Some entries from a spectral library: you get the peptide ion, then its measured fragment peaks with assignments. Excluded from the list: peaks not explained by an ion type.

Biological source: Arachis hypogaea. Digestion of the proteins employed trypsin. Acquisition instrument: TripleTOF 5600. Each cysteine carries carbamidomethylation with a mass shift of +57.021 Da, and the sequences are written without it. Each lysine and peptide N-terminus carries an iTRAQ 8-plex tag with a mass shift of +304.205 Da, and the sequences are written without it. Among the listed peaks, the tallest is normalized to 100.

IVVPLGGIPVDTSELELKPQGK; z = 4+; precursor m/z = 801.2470
<peaks>
325.1851, 15 = internal PLGG
390.3027, 4 = a1
418.2973, 37 = b1
489.3760, 4 = a2
508.3342, 7 = y2
588.4321, 6 = a3
616.4440, 100 = b3
704.4385, 4 = y7²⁺
733.4405, 28 = y4
883.5948, 8 = b6
919.5466, 4 = y11²⁺
940.6202, 36 = b7
1053.6919, 24 = b8
1075.1331, 29 = y14²⁺
1278.8481, 6 = y6
1520.9697, 6 = y8
1953.1013, 8 = y12
</peaks>
Confidence in the match: confident

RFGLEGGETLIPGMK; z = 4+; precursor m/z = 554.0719
<peaks>
187.0714, 5 = internal EG
451.3189, 59 = y1
461.3138, 6 = b1
582.3648, 18 = y2
639.3844, 44 = y3
648.3824, 8 = b3-NH3
673.8680, 6 = b10-H2O²⁺
674.3824, 4 = b10-NH3²⁺
736.4308, 50 = y4
739.4377, 6 = b11²⁺
750.5037, 5 = a4
761.4764, 4 = b4-NH3
778.4916, 6 = b4
879.5381, 10 = a5
907.5378, 13 = b5
964.5602, 11 = b6
1021.5836, 20 = b7
1122.6322, 7 = a8
1150.6201, 89 = b8
1223.6777, 15 = a9
1233.6533, 61 = b9-H2O
1251.6761, 100 = b9
1336.7571, 7 = a10
1364.7628, 36 = b10
</peaks>
Confidence in the match: confident

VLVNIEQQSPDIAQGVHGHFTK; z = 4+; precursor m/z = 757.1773
<peaks>
110.0694, 24 = imm H
376.2932, 9 = a1
404.2745, 100 = b1
451.3192, 28 = y1
489.3703, 15 = a2
515.7816, 7 = y6²⁺
517.3636, 56 = b2
616.4295, 47 = b3
649.3519, 12 = y9-NH3²⁺
699.4459, 24 = y3
702.4828, 7 = a4
730.4838, 81 = b4
836.5076, 18 = y4
843.5549, 15 = b5
893.5289, 27 = y5
972.6049, 15 = b6
1100.6617, 16 = b7
1385.7584, 13 = y10
1498.8577, 16 = y11
1710.9357, 36 = y13
1797.9838, 26 = y14
</peaks>
Confidence in the match: confident